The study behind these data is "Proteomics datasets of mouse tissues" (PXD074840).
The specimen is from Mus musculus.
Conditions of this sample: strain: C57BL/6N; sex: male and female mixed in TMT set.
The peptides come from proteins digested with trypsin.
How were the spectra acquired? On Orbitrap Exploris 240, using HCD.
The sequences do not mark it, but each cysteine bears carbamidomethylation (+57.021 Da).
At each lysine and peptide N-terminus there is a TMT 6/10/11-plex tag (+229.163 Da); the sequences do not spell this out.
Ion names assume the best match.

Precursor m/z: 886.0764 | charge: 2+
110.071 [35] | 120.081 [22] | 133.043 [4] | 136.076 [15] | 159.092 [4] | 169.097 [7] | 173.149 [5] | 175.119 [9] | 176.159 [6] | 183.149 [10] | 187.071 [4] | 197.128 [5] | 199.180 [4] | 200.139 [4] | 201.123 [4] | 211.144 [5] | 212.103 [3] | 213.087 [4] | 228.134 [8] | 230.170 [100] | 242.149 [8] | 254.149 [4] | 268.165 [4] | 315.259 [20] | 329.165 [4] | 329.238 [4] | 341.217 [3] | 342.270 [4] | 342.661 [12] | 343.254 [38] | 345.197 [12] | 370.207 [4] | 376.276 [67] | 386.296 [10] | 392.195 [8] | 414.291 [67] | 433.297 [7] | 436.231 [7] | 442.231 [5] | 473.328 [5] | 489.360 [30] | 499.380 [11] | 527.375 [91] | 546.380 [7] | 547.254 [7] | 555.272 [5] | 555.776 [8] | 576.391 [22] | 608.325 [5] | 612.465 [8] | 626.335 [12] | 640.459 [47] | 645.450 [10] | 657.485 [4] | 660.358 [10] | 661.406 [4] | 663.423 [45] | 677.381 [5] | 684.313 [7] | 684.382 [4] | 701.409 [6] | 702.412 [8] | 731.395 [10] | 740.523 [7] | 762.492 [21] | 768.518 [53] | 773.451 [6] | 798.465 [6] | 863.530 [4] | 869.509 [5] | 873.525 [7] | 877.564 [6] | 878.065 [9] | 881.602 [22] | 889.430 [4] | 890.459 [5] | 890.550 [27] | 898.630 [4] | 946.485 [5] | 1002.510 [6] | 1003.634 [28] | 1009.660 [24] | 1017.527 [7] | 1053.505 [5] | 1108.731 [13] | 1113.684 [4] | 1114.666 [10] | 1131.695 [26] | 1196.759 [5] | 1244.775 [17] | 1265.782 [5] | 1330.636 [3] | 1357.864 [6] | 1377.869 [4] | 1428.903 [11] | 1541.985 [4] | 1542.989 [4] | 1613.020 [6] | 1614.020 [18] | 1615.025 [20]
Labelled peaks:
| m/z | ion |
|---|---|
| 200.14 | int. QV-CO |
| 201.12 | int. SI |
| 228.13 | int. QV |
| 230.17 | cleaved tag |
| 242.15 | int. IQ |
| 315.26 | a1 |
| 341.22 | int. LQV |
| 343.25 | b1 |
| 370.21 | int. QLQ |
| 376.28 | y1 |
| 386.30 | a2 |
| 414.29 | b2 |
| 489.36 | y2 |
| 499.38 | a3 |
| 527.38 | b3 |
| 576.39 | y3 |
| 612.47 | a4 |
| 640.46 | b4 |
| 663.42 | y4 |
| 740.52 | a5 |
| 762.49 | y5 |
| 768.52 | b5 |
| 873.53 | y6-NH3 |
| 877.56 | prec-NH3^2 |
| 878.07 | prec-NH3^2 iso1 |
| 881.60 | b6 |
| 890.55 | y6 |
| 1003.63 | y7 |
| 1009.66 | b7 |
| 1108.73 | b8 |
| 1113.68 | y8-H2O |
| 1114.67 | y8-NH3 |
| 1131.70 | y8 |
| 1244.78 | y9 |
| 1357.86 | y10 |
| 1377.87 | b11-H2O |
| 1428.90 | y11 |
Proposed sequence: LALIQLQVSSIK (confidence 0.99)
Formula: C76[13C]8H149N17[15N]2O21; Calculated monoisotopic mass: 1770.1385 Da; Mass error: -0.1 ppm; Bond coverage: 11 of 11; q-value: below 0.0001; Protein: Omega-amidase NIT2 (Nit2, Q9JHW2); Species: Mus musculus; Precursor neutral mass: 1770.138 Da